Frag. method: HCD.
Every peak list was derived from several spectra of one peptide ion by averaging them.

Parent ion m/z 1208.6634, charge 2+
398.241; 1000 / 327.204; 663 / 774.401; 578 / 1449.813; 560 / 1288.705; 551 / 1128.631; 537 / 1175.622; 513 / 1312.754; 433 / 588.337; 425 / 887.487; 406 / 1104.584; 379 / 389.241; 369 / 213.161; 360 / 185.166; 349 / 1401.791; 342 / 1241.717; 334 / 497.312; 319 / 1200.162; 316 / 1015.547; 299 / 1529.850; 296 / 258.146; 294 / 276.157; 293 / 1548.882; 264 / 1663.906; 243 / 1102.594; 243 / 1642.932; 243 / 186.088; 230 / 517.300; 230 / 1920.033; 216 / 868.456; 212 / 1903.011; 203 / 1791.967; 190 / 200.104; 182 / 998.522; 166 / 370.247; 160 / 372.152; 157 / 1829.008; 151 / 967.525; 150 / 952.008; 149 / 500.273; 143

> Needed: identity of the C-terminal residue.
K = lysine.

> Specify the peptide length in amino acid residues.
It contains 22 residues.

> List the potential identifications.
1) LVNAVQQDVHAILQLGEAQIEK, 0.99

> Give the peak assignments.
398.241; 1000 [b4] / 327.204; 663 [b3] / 774.401; 578 [y7] / 1449.813; 560 [y13] / 1288.705; 551 [b12] / 1128.631; 537 [y10] / 1175.622; 513 [b11] / 1312.754; 433 [y12] / 588.337; 425 [y5] / 887.487; 406 [y8] / 1104.584; 379 [b10] / 389.241; 369 [y3] / 213.161; 360 [b2] / 185.166; 349 [a2] / 1401.791; 342 [b13] / 1241.717; 334 [y11] / 497.312; 319 [b5] / 1200.162; 316 [parent-NH3²⁺] / 1015.547; 299 [y9] / 1529.850; 296 [b14] / 258.146; 294 [y2-H2O] / 276.157; 293 [y2] / 1548.882; 264 [y14] / 1663.906; 243 [y15] / 1102.594; 243 [y20²⁺] / 1642.932; 243 [b15] / 186.088; 230 [internal NA] / 517.300; 230 [y4] / 1920.033; 216 [y17] / 868.456; 212 [b8] / 1903.011; 203 [y17-NH3] / 1791.967; 190 [y16] / 200.104; 182 [internal AQ] / 998.522; 166 [y9-NH3] / 370.247; 160 [a4] / 372.152; 157 [internal QQD] / 1829.008; 151 [b17] / 967.525; 150 [b9] / 952.008; 149 [y17-NH3²⁺] / 500.273; 143 [y4-NH3]

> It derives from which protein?
RNA polymerase-associated protein RapA (rapA, P60240), residues 876 to 897.